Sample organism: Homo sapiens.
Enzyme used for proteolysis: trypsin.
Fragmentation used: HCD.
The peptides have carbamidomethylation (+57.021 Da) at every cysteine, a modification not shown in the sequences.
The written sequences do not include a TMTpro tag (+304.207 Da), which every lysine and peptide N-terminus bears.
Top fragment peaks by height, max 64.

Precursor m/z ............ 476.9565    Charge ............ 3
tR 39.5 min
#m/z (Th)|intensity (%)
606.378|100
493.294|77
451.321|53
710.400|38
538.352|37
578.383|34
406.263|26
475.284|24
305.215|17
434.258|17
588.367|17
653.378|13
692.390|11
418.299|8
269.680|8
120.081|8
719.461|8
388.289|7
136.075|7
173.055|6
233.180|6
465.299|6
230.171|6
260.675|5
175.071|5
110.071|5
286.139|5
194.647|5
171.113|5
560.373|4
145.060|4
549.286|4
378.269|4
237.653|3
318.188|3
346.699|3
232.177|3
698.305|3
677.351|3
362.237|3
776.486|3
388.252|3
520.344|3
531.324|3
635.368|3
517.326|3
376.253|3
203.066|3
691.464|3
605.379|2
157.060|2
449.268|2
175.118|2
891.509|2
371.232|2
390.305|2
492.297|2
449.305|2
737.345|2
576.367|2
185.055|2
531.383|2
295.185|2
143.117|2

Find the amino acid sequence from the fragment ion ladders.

Converting the precursor at m/z 476.9565 (3+) to neutral mass gives 1427.848 Da.

y ladder from the C-terminus, baseline water + proton = 19.018:
y1 451.321: +432.303 = K(+304.21)
y2 538.352: +87.031 = S
y3 653.378: +115.026 = D
y4 710.400: +57.022 = G
Delta (MH+ - last y): 718.45 = an unresolved gap

b series, read from the N-terminus, starting from a proton (1.007):
b1 406.263: +405.256 = T with the terminal +304.21
b2 493.294: +87.031 = S
b3 606.378: +113.084 = L/I
b4 719.461: +113.083 = L/I
b5 776.486: +57.025 = G
b6 891.509: +115.023 = D
Mass difference, last b ion to MH+ minus H2O: 519.34 = tentatively K(+304.21) + S, order unknown

The assignment is TSLLGDSK, and calculation gives its mass as 1427.848 Da. The masses do not tell L from I, so that choice is not read from the ladders.

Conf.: 0.99
Interpreted peaks: b3 606.378, b2 493.294, y1 451.321, y4 710.400, y2 538.352, a3 578.383, b1 406.263, b2-H2O 475.284, tag ion 305.215, b3-H2O 588.367, y3 653.378, y4-H2O 692.390, y2²⁺ 269.680, b4 719.461, int GD 173.055, a2 465.299, y2-H2O²⁺ 260.675, int DS-CO 175.071, int LGD 286.139, int LG 171.113, int GD-CO 145.060, a1 378.269, y3-H2O²⁺ 318.188, y4-H2O²⁺ 346.699, b5 776.486, y2-H2O 520.344, y3-H2O 635.368, int DS 203.066, a4 691.464, b6 891.509, int SLLG 371.232, int DS-H2O 185.055, int LG-CO 143.117